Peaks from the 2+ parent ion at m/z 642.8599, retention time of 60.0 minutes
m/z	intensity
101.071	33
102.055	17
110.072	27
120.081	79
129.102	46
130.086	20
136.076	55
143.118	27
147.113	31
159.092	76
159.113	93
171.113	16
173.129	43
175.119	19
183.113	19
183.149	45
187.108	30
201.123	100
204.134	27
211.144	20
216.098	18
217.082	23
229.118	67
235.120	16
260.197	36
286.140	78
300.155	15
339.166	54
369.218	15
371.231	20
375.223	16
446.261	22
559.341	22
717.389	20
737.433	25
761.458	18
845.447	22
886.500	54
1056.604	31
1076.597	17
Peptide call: VEGIAQQLADLK
Conf.: 99%
Other candidates: nothing close
Error: -2.5 ppm
Intensity explained: 42%
Bonds covered: 8 of 11
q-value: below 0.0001
Order not shown by the fragments: V1-E2, A5-Q7
Assigned peaks: 101.071 = Q immonium, 102.055 = E immonium, 129.102 = y1-H2O, 130.086 = y1-NH3, 147.113 = y1, 201.123 = a2, 229.118 = b2, 260.197 = y2, 286.140 = b3, 300.155 = internal-EGI, 375.223 = y3, 446.261 = y4, 559.341 = y5, 886.500 = y8, 1056.604 = y10

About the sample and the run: Sample organism: Drosophila melanogaster. Proteins were subjected to digestion with trypsin. Acquisition: HCD on Q Exactive.